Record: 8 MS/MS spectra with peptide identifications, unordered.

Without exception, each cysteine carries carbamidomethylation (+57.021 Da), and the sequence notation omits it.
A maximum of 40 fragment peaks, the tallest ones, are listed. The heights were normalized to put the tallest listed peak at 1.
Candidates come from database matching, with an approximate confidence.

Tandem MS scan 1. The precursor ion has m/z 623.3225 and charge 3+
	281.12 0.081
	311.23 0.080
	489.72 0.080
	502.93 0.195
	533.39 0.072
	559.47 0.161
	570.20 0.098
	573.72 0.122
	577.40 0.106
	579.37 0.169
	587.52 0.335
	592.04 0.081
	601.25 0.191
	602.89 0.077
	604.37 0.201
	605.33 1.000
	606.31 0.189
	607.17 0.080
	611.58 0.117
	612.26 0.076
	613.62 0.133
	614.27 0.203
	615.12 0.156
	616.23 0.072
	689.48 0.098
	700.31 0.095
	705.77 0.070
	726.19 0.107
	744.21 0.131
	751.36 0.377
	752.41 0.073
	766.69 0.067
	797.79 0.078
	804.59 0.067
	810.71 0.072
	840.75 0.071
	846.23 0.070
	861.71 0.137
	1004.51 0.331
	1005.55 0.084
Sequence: SPVSIFIMELFNEDVK
Probability correct: 90%
Precursor error: +1.0 ppm; Matched intensity: 26%; Cleavages seen: 4 of 15; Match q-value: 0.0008
Annotated peaks:
604.37: y5
751.36: y6
1004.51: b9
502.93: b9 2+
559.47: b10 2+
861.71: b15 2+
752.41: y6 13C
1005.55: b9 13C

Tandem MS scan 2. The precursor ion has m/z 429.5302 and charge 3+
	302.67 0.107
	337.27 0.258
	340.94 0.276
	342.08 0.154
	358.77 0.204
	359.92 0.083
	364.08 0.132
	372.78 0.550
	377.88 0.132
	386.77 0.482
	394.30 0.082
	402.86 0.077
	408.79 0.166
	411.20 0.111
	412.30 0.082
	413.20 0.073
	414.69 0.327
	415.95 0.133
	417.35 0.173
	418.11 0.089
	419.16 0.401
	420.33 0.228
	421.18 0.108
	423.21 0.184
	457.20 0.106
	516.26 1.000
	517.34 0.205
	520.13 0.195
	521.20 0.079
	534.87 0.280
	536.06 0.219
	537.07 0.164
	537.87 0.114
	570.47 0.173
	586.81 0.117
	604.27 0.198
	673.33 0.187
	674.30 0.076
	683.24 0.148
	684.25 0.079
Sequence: KEDFYFYM[+15.9949]K
Probability correct: 90%
Precursor error: -0.1 ppm; Matched intensity: 13%; Cleavages seen: 3 of 8; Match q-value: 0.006
Annotated peaks:
457.20: y3
604.27: y4
302.67: y4 2+
520.13: b4
683.24: b5
415.95: b6 2+
521.20: b4 13C
684.25: b5 13C

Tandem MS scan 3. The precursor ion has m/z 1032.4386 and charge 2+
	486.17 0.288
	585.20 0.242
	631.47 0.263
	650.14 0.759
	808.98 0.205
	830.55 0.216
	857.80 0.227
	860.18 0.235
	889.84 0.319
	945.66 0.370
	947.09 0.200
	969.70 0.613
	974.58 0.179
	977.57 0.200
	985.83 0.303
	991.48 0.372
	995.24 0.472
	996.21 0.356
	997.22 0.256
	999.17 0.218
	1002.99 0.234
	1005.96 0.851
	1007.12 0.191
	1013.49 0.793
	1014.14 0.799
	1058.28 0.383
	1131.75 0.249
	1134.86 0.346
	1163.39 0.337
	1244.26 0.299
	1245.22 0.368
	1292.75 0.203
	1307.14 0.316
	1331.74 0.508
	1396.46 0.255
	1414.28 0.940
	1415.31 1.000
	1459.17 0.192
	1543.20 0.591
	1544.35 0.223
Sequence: GVEEVKDEGDADAVEGQGEM
Probability correct: 90%
Precursor error: -0.5 ppm; Matched intensity: 40%; Cleavages seen: 6 of 19; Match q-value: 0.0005
Annotated peaks:
650.14: y6
1005.96: y10
1307.14: y13
889.84: y17 2+
1058.28: b10
1244.26: b12
1414.28: b14
1543.20: b15
1396.46: b14-H2O
1007.12: y10 13C
1415.31: b14 13C
1544.35: b15 13C

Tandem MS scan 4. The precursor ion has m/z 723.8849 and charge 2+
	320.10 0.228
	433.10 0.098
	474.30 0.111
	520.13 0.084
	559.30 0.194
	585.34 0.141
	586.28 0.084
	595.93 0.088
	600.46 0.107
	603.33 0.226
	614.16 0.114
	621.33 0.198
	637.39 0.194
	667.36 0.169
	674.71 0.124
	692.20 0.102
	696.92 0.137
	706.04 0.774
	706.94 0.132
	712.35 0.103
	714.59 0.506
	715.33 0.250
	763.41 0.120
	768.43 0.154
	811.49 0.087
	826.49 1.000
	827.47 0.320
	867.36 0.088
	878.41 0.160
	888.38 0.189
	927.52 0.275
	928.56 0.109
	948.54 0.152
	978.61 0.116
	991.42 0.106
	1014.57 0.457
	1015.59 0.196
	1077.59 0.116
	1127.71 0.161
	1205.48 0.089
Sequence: DGM[+15.9949]ISTPAVSAIIR
Probability correct: 90%
Precursor error: +0.3 ppm; Matched intensity: 50%; Cleavages seen: 5 of 13; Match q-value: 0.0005
Annotated peaks:
559.30: y5
826.49: y8
927.52: y9
1014.57: y10
1127.71: y11
320.10: b3
433.10: b4
520.13: b5
621.33: b6
888.38: b9
714.59: parent-H2O 2+
827.47: y8 13C
928.56: y9 13C
1015.59: y10 13C

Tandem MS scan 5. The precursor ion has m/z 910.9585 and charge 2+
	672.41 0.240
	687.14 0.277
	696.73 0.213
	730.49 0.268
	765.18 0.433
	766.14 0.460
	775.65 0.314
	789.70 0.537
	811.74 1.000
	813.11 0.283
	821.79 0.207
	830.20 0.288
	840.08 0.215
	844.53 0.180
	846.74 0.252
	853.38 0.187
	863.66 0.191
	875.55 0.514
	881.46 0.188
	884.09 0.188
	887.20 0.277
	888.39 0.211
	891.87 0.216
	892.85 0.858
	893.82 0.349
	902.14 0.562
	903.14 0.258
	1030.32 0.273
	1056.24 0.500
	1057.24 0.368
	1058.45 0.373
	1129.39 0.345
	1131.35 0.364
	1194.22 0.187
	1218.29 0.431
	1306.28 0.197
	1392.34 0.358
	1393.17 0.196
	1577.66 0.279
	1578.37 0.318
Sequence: VVYGTGDAHRPGGFYPK
Probability correct: 90%
Precursor error: +1.0 ppm; Matched intensity: 31%; Cleavages seen: 6 of 16; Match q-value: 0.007
Annotated peaks:
765.18: y7
1058.45: y9
1129.39: y10
730.49: y14 2+
811.74: y15 2+
1056.24: b10
1577.66: b15
902.14: parent-H2O 2+
1057.24: b10 13C

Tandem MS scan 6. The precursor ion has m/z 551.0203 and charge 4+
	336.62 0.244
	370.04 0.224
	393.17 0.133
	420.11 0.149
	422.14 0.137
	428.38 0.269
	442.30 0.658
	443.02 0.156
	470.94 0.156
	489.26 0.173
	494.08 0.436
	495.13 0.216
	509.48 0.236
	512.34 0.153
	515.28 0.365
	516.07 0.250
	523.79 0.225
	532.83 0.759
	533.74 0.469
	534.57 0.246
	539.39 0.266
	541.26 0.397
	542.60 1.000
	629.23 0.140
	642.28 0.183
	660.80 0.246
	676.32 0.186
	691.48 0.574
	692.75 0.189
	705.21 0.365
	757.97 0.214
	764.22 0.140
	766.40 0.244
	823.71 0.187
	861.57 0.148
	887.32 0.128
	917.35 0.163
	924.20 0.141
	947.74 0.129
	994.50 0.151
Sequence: KDQSSEGEKEAEPDDKPIAK
Probability correct: 90%
Precursor error: +1.2 ppm; Matched intensity: 26%; Cleavages seen: 4 of 19; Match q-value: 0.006
Annotated peaks:
428.38: y4
542.60: y10 2+
764.22: y14 2+
823.71: b15 2+
887.32: b16 2+
539.39: y5-NH3
994.50: y9-H2O
442.30: y8 2+ or b4-NH3

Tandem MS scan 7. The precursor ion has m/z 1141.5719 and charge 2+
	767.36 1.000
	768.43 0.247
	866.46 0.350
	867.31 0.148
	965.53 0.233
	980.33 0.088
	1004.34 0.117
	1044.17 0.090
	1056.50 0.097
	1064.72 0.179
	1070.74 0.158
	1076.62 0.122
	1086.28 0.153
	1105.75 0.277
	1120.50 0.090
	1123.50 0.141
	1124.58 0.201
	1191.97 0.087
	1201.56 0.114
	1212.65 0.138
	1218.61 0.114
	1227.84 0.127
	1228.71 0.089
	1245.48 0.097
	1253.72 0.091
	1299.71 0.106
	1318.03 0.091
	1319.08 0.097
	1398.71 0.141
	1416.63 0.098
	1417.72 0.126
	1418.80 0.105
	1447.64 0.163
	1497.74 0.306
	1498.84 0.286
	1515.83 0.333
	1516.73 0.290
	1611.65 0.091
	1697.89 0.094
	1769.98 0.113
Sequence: LADTLASYGYYVVVPDFFNK
Probability correct: 90%
Precursor error: -0.6 ppm; Matched intensity: 59%; Cleavages seen: 6 of 19; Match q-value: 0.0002
Annotated peaks:
767.36: y6
866.46: y7
965.53: y8
1064.72: y9
1447.64: y12
1697.89: y14
1218.61: b11
1416.63: b13
1515.83: b14
1299.71: b12-H2O
1398.71: b13-H2O
1497.74: b14-H2O
768.43: y6 13C
867.31: y7 13C
1498.84: b14-H2O 13C
1516.73: b14 13C

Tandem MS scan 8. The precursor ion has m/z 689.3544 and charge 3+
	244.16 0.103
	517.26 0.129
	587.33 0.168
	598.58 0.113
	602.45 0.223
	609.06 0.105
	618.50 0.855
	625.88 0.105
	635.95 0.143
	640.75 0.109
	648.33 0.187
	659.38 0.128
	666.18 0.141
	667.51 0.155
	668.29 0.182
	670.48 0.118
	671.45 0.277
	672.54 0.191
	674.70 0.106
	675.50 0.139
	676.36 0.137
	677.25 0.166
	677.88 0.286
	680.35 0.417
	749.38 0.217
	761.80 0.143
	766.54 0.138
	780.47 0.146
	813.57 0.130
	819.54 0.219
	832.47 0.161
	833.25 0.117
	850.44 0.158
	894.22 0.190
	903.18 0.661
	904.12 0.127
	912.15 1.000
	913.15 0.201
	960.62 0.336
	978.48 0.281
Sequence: DQPFVTSSIIGATTMEQLK
Probability correct: 90%
Precursor error: +0.6 ppm; Matched intensity: 35%; Cleavages seen: 8 of 18; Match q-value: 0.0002
Annotated peaks:
517.26: y4
648.33: y5
749.38: y6
850.44: y7
978.48: y9
912.15: y17 2+
244.16: b2
587.33: b5
609.06: b12 2+
659.38: b13 2+
960.62: b18 2+
832.47: y7-H2O
766.54: b15-H2O 2+

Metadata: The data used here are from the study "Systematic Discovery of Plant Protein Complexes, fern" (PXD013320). The sample was obtained from Ceratopteris richardii. Native protein complexes of fern (Ceratopteris richardii) frond extract were separated by size exclusion chromatography to profile co-fractionating proteins. Runs are consecutive fractions of a single separation, with no treatment comparison. Digestion was done with trypsin. For these measurements the instrument was Orbitrap Fusion. The fragment scans are low resolution (about ±0.5 m/z).